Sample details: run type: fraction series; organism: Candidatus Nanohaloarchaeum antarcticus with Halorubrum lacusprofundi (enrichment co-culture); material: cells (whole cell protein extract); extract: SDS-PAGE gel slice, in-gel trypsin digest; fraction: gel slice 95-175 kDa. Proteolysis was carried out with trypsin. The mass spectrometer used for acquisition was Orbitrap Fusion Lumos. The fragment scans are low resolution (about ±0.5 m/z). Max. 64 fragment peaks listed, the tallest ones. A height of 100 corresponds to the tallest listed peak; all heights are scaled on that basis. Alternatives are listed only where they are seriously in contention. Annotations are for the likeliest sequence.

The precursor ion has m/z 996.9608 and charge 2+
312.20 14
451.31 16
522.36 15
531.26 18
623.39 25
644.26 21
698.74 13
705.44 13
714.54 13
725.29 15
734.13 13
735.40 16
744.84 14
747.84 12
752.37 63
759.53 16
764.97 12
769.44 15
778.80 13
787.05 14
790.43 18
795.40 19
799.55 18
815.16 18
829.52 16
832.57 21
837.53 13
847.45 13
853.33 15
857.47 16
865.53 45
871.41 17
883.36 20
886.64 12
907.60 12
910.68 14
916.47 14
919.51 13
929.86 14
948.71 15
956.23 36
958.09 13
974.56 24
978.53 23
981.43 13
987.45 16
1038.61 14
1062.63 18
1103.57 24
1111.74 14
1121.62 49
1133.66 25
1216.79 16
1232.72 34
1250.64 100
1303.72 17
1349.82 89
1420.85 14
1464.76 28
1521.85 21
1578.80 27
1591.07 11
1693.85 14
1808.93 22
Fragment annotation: 451.31 = y3 +FER; 522.36 = y4 +A; 623.39 = y5 +T; 752.37 = y6 +E; 865.53 = y7 +I; 1121.62 = y9 +QQ; 1250.64 = y10 +E; 1349.82 = y11 +V; 1464.76 = y12 +D; 1521.85 = y13 +G; 1578.80 = y14 +G; 1693.85 = y15 +D; 1808.93 = y16 +D; 644.26 = b7; 735.40 = y6-NH3; 1103.57 = y9-H2O; 725.29 = b8-H2O; 847.45 = y7-H2O or y15(2+)
Proposed peptides:
1. IADDGGDVEQQIETAFER, probability 99%
Mods: none | Chemical formula: C83H129N23O34 | Monoisotopic mass: 1991.9072 Da | Mass error: -0.1 ppm | Share of listed intensity explained: 44% | Bond coverage: 13 of 17 | Order not shown by the fragments: I1-A2, F16-R18